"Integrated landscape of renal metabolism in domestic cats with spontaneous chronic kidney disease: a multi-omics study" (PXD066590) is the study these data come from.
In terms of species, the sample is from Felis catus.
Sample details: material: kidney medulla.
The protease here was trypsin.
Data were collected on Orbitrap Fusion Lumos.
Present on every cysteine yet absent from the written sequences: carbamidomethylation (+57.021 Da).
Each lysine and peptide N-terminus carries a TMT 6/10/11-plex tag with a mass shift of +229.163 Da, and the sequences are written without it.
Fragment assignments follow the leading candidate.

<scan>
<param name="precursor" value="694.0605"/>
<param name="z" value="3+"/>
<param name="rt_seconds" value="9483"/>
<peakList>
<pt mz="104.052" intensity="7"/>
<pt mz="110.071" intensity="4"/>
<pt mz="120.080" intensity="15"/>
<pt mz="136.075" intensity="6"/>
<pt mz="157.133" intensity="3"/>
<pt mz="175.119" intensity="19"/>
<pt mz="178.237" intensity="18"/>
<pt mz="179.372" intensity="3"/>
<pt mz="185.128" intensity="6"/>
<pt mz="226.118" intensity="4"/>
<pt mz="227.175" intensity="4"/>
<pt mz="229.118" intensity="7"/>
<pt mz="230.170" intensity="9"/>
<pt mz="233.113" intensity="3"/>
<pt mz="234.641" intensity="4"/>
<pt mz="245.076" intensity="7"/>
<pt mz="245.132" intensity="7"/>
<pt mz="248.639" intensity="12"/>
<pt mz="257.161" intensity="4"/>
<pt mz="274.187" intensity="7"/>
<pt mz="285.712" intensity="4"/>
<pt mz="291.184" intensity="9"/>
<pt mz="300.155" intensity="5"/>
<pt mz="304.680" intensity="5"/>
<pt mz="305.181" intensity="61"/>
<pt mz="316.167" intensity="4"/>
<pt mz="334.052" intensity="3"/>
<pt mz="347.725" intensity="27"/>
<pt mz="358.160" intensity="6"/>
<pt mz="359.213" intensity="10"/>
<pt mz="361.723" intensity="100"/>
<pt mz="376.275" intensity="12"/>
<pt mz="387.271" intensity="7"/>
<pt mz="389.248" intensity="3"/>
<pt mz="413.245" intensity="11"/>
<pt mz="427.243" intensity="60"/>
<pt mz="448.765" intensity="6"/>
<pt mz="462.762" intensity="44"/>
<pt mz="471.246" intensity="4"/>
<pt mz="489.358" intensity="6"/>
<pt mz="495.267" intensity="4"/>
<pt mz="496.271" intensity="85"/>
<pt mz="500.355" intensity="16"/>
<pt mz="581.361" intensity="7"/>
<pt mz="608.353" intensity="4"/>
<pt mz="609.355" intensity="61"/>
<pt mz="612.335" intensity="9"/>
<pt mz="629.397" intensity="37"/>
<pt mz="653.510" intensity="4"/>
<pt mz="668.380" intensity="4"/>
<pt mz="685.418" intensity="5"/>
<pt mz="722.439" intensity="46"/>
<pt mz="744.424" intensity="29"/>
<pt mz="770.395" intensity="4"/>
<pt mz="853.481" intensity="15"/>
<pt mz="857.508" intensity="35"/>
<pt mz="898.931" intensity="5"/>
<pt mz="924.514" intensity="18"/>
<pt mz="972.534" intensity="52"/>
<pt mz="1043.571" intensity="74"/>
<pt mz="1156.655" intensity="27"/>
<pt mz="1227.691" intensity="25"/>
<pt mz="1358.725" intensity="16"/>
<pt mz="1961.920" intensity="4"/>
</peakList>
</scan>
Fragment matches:
- 175.119: y1
- 274.187: y2
- 387.271: y3
- 500.355: y4
- 629.397: y5
- 744.424: y6
- 857.508: y7
- 972.534: y8
- 1043.571: y9
- 1156.655: y10
- 1227.691: y11
- 1358.725: y12
- 359.213: b1
- 496.271: b2
- 248.639: b2++
- 609.355: b3
- 305.181: b3++
- 722.439: b4
- 361.723: b4++
- 853.481: b5
- 427.243: b5++
- 924.514: b6
- 462.762: b6++
- 612.335: b9++
- 257.161: y2-NH3
- 581.361: a3
- 157.133: internal-AL-CO
- 185.128: internal-AL
- 227.175: internal-LL
- 229.118: internal-DL
- 245.076: internal-DE
- 245.132: internal-LM
- 300.155: internal-LAD
- 316.167: internal-LMA
- 358.160: internal-LDE
- 471.246: internal-LDEL
- 104.052: imm(M)
- 110.071: imm(H)
- 230.170: cleaved tag
Best hit: EHLLMALADLDELLVR, 99%
Mods: only the fixed ones
Elemental formula: C90[13C]4H159N22[15N]O27S
Calculated mass: 2079.1601 Da
Intensity explained: 85%
Backbone bonds with an ion: 15 of 15
Species: Felis catus
Precursor neutral mass: 2079.160 Da
Stretches of unproven order: none